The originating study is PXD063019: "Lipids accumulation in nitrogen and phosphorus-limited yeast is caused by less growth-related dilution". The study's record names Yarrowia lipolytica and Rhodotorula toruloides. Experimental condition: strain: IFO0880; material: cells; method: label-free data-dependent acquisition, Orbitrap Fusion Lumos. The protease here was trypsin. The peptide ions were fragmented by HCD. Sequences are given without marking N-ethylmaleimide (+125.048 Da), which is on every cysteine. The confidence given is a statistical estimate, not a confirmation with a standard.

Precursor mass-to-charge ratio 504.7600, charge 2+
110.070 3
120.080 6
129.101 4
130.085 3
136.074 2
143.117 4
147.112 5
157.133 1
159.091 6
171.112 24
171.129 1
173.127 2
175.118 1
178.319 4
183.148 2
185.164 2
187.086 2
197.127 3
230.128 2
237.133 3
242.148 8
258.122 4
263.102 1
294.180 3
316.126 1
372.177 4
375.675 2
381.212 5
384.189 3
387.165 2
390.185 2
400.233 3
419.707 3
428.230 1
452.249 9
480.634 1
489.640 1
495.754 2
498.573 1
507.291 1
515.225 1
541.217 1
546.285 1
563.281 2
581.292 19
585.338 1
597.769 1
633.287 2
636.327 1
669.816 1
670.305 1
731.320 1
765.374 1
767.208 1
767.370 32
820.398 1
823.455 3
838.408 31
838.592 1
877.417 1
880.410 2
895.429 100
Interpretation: IGAWEASFK
Conf.: almost certain
Not ruled out: n/a
Modifications: none | Formula: C48H69N11O13 | Monoisotopic mass: 1007.5076 Da | Precursor error: -2.2 ppm | Backbone bonds with an ion: 8 of 8 | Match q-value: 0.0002 | Order taken from the database: none
Assignments:
110.070 3 n/a
120.080 6 Imm-F
129.101 4 y1-H2O
130.085 3 y1-NH3
136.074 2 n/a
143.117 4 a2
147.112 5 y1
157.133 1 n/a
159.091 6 Imm-W
171.112 24 b2
171.129 1 n/a
173.127 2 n/a
175.118 1 n/a
178.319 4 n/a
183.148 2 n/a
185.164 2 n/a
187.086 2 n/a
197.127 3 n/a
230.128 2 int AW-CO
237.133 3 n/a
242.148 8 b3
258.122 4 int AW
263.102 1 n/a
294.180 3 y2
316.126 1 int WE
372.177 4 n/a
375.675 2 y6-NH3^2
381.212 5 y3
384.189 3 y6^2
387.165 2 int AWE
390.185 2 n/a
400.233 3 a4
419.707 3 y7^2
428.230 1 b4
452.249 9 y4
480.634 1 n/a
489.640 1 n/a
495.754 2 p-H2O^2
498.573 1 n/a
507.291 1 n/a
515.225 1 n/a
541.217 1 n/a
546.285 1 n/a
563.281 2 y5-H2O
581.292 19 y5
585.338 1 n/a
597.769 1 n/a
633.287 2 n/a
636.327 1 n/a
669.816 1 n/a
670.305 1 n/a
731.320 1 n/a
765.374 1 n/a
767.208 1 n/a
767.370 32 y6
820.398 1 y7-H2O
823.455 3 n/a
838.408 31 y7
838.592 1 n/a
877.417 1 y8-H2O
880.410 2 n/a
895.429 100 y8